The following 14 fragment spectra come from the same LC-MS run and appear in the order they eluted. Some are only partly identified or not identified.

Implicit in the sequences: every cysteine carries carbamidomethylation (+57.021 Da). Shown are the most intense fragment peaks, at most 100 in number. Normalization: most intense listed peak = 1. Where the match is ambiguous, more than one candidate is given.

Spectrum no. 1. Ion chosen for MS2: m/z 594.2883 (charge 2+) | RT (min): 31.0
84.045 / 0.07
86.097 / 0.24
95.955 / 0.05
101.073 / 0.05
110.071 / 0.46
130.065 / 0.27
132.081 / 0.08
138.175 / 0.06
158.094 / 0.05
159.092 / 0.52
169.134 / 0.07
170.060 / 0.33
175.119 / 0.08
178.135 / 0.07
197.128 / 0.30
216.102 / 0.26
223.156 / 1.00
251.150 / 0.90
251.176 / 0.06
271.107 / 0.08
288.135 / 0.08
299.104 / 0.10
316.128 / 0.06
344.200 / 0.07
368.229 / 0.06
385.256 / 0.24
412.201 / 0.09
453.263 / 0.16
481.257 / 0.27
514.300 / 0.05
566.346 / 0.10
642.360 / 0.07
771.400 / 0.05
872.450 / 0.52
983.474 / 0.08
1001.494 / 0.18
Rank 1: WETEQEPIR, high, 99%
Explained peaks:
872.450,y7
159.092,Imm-W
385.256,y3
86.097,Imm-L/I
1001.494,y8
175.119,y1
983.474,y8-H2O
288.135,a2
84.045,Imm-E-H2O
642.360,y5
368.229,y3-NH3
316.128,b2
771.400,y6
514.300,y4
158.094,y1-NH3

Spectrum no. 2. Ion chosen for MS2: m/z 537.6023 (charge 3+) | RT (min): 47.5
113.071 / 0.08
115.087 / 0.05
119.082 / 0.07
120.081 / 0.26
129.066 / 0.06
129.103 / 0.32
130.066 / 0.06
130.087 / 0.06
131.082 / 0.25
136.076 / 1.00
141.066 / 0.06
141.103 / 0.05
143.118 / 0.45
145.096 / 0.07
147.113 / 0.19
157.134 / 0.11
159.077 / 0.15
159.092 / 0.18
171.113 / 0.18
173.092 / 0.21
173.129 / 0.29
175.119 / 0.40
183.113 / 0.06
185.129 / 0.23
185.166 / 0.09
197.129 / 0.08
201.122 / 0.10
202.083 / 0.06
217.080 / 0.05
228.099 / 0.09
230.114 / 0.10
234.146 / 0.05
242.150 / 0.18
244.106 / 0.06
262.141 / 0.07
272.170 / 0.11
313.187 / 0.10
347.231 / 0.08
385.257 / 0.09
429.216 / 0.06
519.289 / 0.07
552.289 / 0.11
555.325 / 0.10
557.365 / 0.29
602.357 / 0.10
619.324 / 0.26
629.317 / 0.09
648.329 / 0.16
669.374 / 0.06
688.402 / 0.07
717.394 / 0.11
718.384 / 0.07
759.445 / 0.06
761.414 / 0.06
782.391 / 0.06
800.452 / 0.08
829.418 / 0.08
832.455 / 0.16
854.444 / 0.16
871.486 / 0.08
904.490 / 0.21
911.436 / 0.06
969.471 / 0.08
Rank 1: GKGWVTAEYSM(ox)LPR, fairly high, 90%
Explained peaks:
136.076,Imm-Y
175.119,y1
619.324,y5
159.092,Imm-W
272.170,y2
555.325,y5-CH4SO
385.257,y3
829.418,b8
113.071,b3-H2O^2+
718.384,y6-CH4SO
429.216,b4
911.436,y7
782.391,y6

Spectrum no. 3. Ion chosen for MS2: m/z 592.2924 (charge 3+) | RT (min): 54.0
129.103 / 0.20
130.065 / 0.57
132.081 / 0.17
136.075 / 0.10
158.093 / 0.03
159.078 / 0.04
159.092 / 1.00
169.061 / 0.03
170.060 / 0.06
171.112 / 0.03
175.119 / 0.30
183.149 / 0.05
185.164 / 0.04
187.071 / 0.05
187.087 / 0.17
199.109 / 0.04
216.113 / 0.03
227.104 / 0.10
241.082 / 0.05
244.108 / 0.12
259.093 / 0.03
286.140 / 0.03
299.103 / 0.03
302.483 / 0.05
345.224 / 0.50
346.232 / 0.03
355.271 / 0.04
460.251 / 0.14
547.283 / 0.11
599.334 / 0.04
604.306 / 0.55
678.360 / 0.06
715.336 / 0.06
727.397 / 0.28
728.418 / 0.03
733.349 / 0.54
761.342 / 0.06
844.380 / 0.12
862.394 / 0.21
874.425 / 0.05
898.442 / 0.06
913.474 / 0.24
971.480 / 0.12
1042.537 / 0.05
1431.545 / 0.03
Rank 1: KLLDEAGWEEGSDGIR, high, 99%
Explained peaks:
159.092,Imm-W
604.306,y6
733.349,y7
345.224,y3
175.119,y1
727.397,b7
913.474,b8
862.394,y8
460.251,y4
844.380,y8-H2O
244.108,int GW
547.283,y5
715.336,y7-H2O
241.082,int EE-H2O
187.071,int EG
159.078,int EG-CO
599.334,b5
355.271,b3
259.093,int EE
171.112,int GI
169.061,int EG-H2O
286.140,int DGI
216.113,int GW-CO
158.093,y1-NH3

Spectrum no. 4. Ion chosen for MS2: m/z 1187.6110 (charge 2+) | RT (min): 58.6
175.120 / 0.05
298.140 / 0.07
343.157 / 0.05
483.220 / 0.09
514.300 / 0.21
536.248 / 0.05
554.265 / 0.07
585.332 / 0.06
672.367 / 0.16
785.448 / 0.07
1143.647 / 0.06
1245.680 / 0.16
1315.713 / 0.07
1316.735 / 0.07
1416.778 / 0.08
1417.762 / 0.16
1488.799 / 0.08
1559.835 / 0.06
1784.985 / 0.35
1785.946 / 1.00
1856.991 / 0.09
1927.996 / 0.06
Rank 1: TSTASAAPEAATATSATVISAPIER, fairly high, 90%
Explained peaks:
514.300,y4
672.367,y6
1416.778,y14
1315.713,y13
298.140,int APE
785.448,y7
1143.647,y11
585.332,y5
175.120,y1
343.157,b4-H2O

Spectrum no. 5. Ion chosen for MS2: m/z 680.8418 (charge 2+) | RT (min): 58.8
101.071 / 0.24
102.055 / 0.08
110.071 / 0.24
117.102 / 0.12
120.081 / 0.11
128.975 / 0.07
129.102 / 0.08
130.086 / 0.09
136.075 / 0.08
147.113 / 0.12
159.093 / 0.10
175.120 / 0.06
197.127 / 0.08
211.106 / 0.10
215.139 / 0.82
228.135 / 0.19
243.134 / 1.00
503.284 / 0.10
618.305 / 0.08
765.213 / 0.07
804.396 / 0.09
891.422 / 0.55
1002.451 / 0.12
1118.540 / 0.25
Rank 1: LEVQSWDNLEK, high, 99%
Explained peaks:
243.134,b2
215.139,a2
891.422,y7
1118.540,y9
101.071,Imm-Q
228.135,int VQ
1002.451,y8-NH3
147.113,y1
159.093,Imm-W
503.284,y4
130.086,y1-NH3
804.396,y6
102.055,Imm-E
618.305,y5
129.102,y1-H2O

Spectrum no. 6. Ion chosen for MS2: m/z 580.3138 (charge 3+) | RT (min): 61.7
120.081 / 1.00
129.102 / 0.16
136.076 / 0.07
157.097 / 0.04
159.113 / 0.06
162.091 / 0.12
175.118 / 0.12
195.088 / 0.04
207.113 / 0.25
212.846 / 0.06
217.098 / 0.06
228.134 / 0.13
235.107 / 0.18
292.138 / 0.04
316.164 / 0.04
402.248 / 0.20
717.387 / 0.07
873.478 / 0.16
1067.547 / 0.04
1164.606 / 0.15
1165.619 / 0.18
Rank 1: FSVGALPGHGVSIDGVAR, fairly high, 90%
Explained peaks:
120.081,Imm-F
207.113,a2
402.248,y4
235.107,b2
1165.619,y12 13C
129.102,int VG-CO
873.478,y9
1164.606,y12
228.134,int VGA
175.118,y1
717.387,y7
217.098,b2-H2O
292.138,int PGH
1067.547,y11
316.164,b3-H2O
195.088,int GH
157.097,int VG

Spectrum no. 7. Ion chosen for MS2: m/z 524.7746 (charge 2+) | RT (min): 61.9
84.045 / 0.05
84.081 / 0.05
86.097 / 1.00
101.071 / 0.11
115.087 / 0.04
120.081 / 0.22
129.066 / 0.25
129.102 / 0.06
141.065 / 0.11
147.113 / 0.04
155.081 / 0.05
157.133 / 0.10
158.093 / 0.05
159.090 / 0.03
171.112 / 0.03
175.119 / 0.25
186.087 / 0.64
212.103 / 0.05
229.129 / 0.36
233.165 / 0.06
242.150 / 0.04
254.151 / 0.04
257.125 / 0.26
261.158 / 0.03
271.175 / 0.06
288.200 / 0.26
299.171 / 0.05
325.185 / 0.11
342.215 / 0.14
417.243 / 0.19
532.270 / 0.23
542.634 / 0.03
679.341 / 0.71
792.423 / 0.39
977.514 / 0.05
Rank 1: AGGALFDELR, high, 99%
Explained peaks:
86.097,Imm-L/I
679.341,y5
186.087,b3
792.423,y6
229.129,a4
288.200,y2
257.125,b4
175.119,y1
129.066,b2
532.270,y4
120.081,Imm-F
417.243,y3
101.071,a2
233.165,int LF-CO
271.175,y2-NH3
158.093,a3
84.045,Imm-E-H2O
299.171,int GGAL
977.514,y9
242.150,int GAL
261.158,int LF

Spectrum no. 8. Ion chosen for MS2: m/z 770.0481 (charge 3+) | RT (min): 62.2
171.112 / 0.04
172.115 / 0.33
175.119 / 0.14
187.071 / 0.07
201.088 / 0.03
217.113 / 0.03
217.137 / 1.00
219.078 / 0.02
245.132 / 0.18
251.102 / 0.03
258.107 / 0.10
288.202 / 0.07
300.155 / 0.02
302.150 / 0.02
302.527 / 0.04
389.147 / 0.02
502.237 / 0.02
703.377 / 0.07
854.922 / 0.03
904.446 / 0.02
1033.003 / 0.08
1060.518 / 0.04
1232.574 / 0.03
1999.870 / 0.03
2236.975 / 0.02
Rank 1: MIGEAVATFRGDEVETGQELR, fairly high, 90%
Explained peaks:
217.137,a2
245.132,b2
175.119,y1
258.107,int QE
288.202,y2
187.071,int GE
703.377,y6
1060.518,y9
171.112,int IG
1232.574,y11
201.088,int EA
302.150,b3
502.237,b5
300.155,int IGE

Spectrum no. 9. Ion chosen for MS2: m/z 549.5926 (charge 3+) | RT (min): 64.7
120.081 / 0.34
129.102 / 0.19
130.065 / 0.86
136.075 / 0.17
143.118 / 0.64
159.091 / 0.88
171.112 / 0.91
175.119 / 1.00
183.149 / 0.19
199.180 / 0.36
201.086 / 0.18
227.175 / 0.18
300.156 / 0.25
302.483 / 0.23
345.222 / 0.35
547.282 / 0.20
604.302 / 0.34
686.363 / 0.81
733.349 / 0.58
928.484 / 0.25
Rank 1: LLDEAGWEEGSDGIR, fairly high, 90%
Explained peaks:
175.119,y1
171.112,int GI
159.091,Imm-W
143.118,int GI-CO
733.349,y7
199.180,a2
345.222,y3
604.302,y6
547.282,y5
201.086,int EA
227.175,b2

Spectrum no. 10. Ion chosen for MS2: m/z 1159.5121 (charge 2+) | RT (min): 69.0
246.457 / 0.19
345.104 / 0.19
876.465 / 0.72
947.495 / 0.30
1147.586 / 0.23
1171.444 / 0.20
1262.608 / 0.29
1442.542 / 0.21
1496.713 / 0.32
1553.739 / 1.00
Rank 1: NDDYAWGPHDAEAPNFETLR, fairly high, 90%
Explained peaks:
1553.739,y14
876.465,y7
1496.713,y13
947.495,y8
1262.608,y11
1147.586,y10
1442.542,b13
1171.444,b10
345.104,b3

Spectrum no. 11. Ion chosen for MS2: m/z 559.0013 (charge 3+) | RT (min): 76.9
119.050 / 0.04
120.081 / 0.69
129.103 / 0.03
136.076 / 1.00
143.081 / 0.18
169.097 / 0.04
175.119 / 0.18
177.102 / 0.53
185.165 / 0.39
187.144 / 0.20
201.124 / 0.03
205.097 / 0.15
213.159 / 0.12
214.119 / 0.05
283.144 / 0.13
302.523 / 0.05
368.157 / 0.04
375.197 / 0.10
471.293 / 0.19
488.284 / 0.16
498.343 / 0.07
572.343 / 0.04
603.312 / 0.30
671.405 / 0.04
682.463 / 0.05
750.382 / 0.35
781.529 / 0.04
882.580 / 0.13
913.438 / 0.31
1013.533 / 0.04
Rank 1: IVTIGGDHTVALPLLR, fairly high, 90%
Explained peaks:
185.165,a2
175.119,y1
882.580,y8
213.159,b2
498.343,y4
682.463,y6
781.529,y7
Looks chimeric with: GFYFDLAER (2+, m/z 559.27): b2 205.097, y3 375.197, y4 488.284, y5 603.312, y6 750.382, y7 913.438

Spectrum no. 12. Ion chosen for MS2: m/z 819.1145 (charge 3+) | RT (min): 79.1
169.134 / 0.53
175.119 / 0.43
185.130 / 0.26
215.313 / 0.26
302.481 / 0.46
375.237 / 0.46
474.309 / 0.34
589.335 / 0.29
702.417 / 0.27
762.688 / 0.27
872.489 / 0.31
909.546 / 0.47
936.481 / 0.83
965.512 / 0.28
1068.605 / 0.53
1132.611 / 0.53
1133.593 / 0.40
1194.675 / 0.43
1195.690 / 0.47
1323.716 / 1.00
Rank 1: ALASRPSLLVADEPVSM(ox)LDVSIR, fairly high, 90%
Explained peaks:
1323.716,b13
936.481,y8
1132.611,y10
1068.605,y10-CH4SO
909.546,b9
375.237,y3
1194.675,b12
175.119,y1
474.309,y4
872.489,y8-CH4SO
589.335,y5
702.417,y6
185.130,b2

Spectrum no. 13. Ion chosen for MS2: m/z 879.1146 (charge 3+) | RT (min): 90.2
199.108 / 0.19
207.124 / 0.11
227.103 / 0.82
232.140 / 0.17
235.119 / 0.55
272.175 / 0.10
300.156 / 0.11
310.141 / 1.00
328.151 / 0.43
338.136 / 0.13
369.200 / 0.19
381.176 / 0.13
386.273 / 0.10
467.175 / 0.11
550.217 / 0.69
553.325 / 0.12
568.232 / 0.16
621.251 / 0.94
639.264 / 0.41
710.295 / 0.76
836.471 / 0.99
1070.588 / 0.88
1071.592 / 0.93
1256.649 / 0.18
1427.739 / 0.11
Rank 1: (pyro)-QEPETAALWSLGLGEPHPVSAIHGR, fairly high, 90%
Explained peaks:
310.141,a3
836.471,y8
621.251,b6-H2O
1071.592,y10 13C
1070.588,y10
227.103,int EP
710.295,b7
550.217,b5-H2O
235.119,int PH
328.151,int PET
639.264,b6
369.200,y3
199.108,int EP-CO
1256.649,y12
232.140,y2
568.232,b5
338.136,b3
553.325,y5
300.156,int LGE
207.124,int PH-CO
467.175,b4

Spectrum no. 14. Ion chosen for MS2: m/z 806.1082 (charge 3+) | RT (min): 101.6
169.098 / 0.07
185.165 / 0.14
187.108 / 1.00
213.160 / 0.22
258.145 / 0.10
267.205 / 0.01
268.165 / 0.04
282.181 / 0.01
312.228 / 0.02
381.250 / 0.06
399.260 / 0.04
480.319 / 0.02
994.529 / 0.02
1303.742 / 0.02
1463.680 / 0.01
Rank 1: LVVSVNDAEAKELHDVLGAVVAPA, low, 60%; or something else, low, 40%
Explained peaks:
187.108,y2
213.160,b2
185.165,a2
258.145,y3
169.098,y2-H2O
381.250,b4-H2O
399.260,b4
268.165,int VAP
312.228,b3
480.319,b5-H2O

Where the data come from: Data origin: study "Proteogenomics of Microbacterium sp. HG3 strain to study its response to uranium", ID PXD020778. The sample derives from Microbacterium sp. Proteins were separated by SDS-PAGE, gel bands were excised and digested with trypsin, and peptides were analysed by nanoLC-MS/MS with a 180-min gradient on a Q Exactive HF. The sample: strain: HG3. The digestion used trypsin. Acquired on Q Exactive HF.